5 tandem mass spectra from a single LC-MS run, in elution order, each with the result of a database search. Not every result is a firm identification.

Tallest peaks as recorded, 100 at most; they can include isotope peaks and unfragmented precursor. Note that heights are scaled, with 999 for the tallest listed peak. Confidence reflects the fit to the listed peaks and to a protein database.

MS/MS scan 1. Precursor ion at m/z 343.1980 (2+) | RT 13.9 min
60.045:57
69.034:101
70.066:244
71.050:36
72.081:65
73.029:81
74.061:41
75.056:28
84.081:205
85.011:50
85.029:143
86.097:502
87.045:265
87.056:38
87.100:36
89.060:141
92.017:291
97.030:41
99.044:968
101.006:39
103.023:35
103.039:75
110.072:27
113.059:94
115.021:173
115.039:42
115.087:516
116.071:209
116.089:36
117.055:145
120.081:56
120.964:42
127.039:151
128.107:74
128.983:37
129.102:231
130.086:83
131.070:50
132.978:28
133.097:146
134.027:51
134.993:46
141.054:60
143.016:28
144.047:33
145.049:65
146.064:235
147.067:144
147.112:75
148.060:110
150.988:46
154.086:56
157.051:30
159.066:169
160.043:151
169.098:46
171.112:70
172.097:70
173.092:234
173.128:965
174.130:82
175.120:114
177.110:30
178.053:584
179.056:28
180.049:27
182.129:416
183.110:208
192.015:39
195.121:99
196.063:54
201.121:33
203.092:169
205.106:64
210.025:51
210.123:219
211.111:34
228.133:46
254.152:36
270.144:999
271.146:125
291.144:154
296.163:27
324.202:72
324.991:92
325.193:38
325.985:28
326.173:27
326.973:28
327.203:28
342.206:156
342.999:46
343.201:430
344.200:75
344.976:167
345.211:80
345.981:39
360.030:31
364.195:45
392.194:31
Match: TPAAPTK
Posterior probability: 40%
Could also be: -
Assigned peaks: y1 = 147.112; y3 = 345.211; b3 = 270.144; y1-H2O = 129.102; y1-NH3 = 130.086; y3-H2O = 327.203; a1 = 74.061; a2 = 171.112; Imm-P = 70.066; Imm-K-NH3 = 84.081; b3 isotope = 271.146

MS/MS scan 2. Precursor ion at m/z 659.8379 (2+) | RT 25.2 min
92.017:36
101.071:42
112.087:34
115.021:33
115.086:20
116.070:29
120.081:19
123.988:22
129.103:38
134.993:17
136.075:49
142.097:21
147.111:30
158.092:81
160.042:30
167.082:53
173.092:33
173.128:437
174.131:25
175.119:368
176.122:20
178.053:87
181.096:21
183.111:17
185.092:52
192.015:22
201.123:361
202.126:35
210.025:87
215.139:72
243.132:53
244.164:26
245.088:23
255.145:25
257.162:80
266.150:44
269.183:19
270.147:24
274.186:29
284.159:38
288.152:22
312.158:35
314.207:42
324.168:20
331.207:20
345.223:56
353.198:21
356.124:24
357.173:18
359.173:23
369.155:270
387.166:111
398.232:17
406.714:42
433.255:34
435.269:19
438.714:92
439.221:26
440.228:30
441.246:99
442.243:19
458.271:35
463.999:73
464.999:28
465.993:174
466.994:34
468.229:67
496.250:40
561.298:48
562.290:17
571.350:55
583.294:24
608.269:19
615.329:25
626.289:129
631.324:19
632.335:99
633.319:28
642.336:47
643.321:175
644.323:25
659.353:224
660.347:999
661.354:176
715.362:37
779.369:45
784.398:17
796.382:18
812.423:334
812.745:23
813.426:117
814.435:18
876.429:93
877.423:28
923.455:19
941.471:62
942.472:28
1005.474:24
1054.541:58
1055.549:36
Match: TVIEPM[Oxidation]ASEGLR
Posterior probability: 99%
Could also be: -
PTMs: oxidation on M6 | Formula: C55H95N15O20S | Precursor error: +1.1 ppm | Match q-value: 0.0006 | Taxon: Mus musculus
Assigned peaks: y1 = 175.119; y3 = 345.223; y5 = 561.298; y6 = 632.335; y7 = 779.369; y8 = 876.429; y8++ = 438.714; y9 = 1005.474; b2 = 201.123; b3 = 314.207; y1-NH3 = 158.092; y8-CH4SO = 812.423; y8-CH4SO++ = 406.714; y9-CH4SO = 941.471; b2-H2O = 183.111; a2 = 173.128; Imm-R-NH3 = 112.087; a2 isotope = 174.131; y1 isotope = 176.122; b2 isotope = 202.126; y8-CH4SO isotope = 813.426; y8-CH4SO 2nd isotope = 814.435; y9-CH4SO isotope = 942.472

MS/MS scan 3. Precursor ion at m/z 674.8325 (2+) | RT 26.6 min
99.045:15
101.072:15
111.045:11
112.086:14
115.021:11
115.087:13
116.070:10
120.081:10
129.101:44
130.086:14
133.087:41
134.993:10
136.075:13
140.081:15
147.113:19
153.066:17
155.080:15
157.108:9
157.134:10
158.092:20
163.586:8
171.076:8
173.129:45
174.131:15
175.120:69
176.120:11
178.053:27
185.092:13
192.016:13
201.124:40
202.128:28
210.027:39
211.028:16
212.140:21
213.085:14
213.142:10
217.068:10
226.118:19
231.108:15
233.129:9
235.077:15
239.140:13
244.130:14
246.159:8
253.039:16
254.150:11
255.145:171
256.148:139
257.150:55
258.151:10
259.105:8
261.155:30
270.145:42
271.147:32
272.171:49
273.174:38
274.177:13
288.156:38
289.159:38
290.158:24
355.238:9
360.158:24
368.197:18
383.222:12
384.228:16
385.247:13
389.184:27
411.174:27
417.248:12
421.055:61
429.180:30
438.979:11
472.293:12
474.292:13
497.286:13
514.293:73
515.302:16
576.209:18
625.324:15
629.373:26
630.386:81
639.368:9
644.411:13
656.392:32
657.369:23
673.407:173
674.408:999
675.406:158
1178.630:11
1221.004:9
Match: [Gln->pyro-Glu]-QFTSM[Oxidation]LQPGVNK
Posterior probability: 99%
Could also be: -
PTMs: cyclisation to pyroglutamate on the N-terminus and oxidation on M5 | Formula: C59H93N15O19S | Precursor error: +0.9 ppm | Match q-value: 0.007 | Taxon: Mus musculus
Assigned peaks: y1 = 147.113; y2 = 261.155; y4 = 417.248; y5 = 514.293; b2 = 259.105; b3 = 360.158; y1-H2O = 129.101; y1-NH3 = 130.086; y2-NH3 = 244.130; y6-NH3 = 625.324; b4-H2O = 429.180; b5-H2O = 576.209; Imm-Q = 101.072; Imm-F = 120.081

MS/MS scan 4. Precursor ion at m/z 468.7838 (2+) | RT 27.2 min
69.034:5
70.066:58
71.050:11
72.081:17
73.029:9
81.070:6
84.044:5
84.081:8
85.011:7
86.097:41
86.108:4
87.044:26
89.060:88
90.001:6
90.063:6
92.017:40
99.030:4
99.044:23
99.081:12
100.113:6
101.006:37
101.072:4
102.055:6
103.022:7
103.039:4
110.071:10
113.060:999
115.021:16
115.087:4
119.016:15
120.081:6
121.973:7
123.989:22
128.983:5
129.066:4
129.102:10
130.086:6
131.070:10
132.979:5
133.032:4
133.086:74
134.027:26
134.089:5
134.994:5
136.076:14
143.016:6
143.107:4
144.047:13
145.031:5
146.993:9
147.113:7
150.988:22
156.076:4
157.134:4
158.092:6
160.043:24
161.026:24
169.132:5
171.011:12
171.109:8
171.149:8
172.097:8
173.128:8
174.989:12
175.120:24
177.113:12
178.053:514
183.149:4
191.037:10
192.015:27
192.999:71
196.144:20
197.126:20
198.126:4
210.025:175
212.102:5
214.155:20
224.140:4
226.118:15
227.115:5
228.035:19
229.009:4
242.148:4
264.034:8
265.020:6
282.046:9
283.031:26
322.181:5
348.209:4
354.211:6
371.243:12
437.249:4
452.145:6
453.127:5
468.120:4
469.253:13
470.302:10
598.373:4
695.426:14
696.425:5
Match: QLPQVPVR
Posterior probability: 85%
Could also be: -
PTMs: none | Formula: C42H73N13O11 | Precursor error: -2.3 ppm | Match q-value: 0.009 | Taxon: Mus musculus
Assigned peaks: y1 = 175.120; y3 = 371.243; y5 = 598.373; y6 = 695.426; y6++ = 348.209; b2 = 242.148; y1-NH3 = 158.092; y3-NH3 = 354.211; b2-H2O = 224.140; b3-NH3 = 322.181; a1 = 101.072; a2 = 214.155; Imm-P = 70.066; Imm-V = 72.081; Imm-Q-NH3 = 84.044; Imm-L/I = 86.097; y6 isotope = 696.425

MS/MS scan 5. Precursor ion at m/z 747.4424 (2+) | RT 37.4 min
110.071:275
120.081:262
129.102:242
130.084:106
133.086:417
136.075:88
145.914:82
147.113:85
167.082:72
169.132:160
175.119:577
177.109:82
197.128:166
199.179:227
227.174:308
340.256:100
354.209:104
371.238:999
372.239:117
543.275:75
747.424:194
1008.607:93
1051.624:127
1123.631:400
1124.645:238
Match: LLLLLNRGDDPVR
Posterior probability: 90%
Could also be: -
PTMs: none | Formula: C66H116N20O19 | Precursor error: -1.5 ppm | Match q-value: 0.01 | Taxon: Mus musculus
Assigned peaks: y1 = 175.119; y3 = 371.238; b2 = 227.174; b3 = 340.256; b9 = 1008.607; b10 = 1123.631; y3-NH3 = 354.209; a2 = 199.179; int(PV-CO) = 169.132; int(PV) = 197.128; y3 isotope = 372.239

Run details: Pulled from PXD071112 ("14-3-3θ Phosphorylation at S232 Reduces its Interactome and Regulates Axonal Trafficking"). Sampled organism(s): Mus musculus. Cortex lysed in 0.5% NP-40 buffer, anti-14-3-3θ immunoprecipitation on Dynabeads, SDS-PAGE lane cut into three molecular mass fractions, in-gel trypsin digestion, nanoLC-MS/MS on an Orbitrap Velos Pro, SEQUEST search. The proteins were cleaved with trypsin. Measured on LTQ Orbitrap Velos (HCD).